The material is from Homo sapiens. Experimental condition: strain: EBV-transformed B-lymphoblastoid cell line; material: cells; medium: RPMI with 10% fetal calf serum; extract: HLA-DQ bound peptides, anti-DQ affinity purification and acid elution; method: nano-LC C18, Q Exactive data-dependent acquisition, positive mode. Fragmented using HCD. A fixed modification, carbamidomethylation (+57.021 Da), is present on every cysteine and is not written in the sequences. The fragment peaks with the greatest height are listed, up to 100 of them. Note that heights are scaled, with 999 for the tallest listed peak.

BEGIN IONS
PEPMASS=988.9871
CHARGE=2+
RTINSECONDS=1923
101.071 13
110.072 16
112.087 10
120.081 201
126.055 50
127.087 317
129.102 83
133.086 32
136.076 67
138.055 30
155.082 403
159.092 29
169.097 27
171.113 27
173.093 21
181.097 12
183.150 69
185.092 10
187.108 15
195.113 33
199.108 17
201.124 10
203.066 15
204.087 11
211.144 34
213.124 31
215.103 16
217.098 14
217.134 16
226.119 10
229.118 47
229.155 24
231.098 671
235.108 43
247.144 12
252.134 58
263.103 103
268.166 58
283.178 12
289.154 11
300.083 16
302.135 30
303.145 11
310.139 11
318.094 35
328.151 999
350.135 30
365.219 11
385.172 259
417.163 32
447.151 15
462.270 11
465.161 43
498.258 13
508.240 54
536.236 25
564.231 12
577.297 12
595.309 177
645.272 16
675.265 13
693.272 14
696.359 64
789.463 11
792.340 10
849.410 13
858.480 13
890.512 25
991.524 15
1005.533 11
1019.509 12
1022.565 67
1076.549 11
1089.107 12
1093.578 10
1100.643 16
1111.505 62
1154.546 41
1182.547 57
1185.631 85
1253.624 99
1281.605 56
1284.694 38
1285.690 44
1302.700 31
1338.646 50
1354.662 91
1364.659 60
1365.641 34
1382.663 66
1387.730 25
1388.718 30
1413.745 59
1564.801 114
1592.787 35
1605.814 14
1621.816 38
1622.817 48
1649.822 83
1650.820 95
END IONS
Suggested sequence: FDSDVEVYRAVTPLGPPD
How sure: firm
Mods: none
Molecular formula: C89H133N21O30
Calculated mass: 1975.9527 Da
Intensity explained: 87%
Backbone bonds with an ion: 15 of 17
Protein match: HLA class II histocompatibility antigen, DQ beta 1 chain (HLA-DQB1, P01920)
Protein positions: 72-89
Neutral mass: 1975.960 Da
Order not shown by the fragments: F1-D2, P17-D18
Peak annotations: 231.098: y(2), 328.151: y(3), 385.172: y(4), 498.258: y(5), 595.309: y(6), 696.359: y(7), 1022.565: y(10), 1185.631: y(11), 1284.694: y(12), 1413.745: y(13), 263.103: b(2), 350.135: b(3), 465.161: b(4), 564.231: b(5), 693.272: b(6), 792.340: b(7), 1111.505: b(9), 1182.547: b(10), 1281.605: b(11), 1382.663: b(12), 1592.787: b(14), 1649.822: b(15), 310.139: y(3)-H2O, 577.297: y(6)-H2O, 1005.533: y(10)-NH3, 447.151: b(4)-H2O, 675.265: b(6)-H2O, 1364.659: b(12)-H2O, 1365.641: b(12)-NH3, 235.108: a(2), 536.236: a(5), 1154.546: a(10), 1253.624: a(11), 1354.662: a(12), 1564.801: a(14), 1621.816: a(15), 127.087: int(GP-CO), 155.082: int(GP), 171.113: int(AV), 181.097: int(TP-H2O), 183.150: int(PL-CO), 187.108: int(DV-CO), 195.113: int(PP), 199.108: int(TP), 201.124: int(VT), 203.066: int(DS), 211.144: int(PL), 215.103: int(DV), 229.118: int(VE), 252.134: int(GPP), 268.166: int(PLG), 300.083: int(DSD-H2O), 302.135: int(SDV), 318.094: int(DSD), 365.219: int(PLGP), 417.163: int(DSDV), 462.270: int(PLGPP), 112.087: immonium R-NH3, 120.081: immonium F, 136.076: immonium Y, 1285.690: y(12)+i, 1622.817: a(15)+i, 1650.820: b(15)+i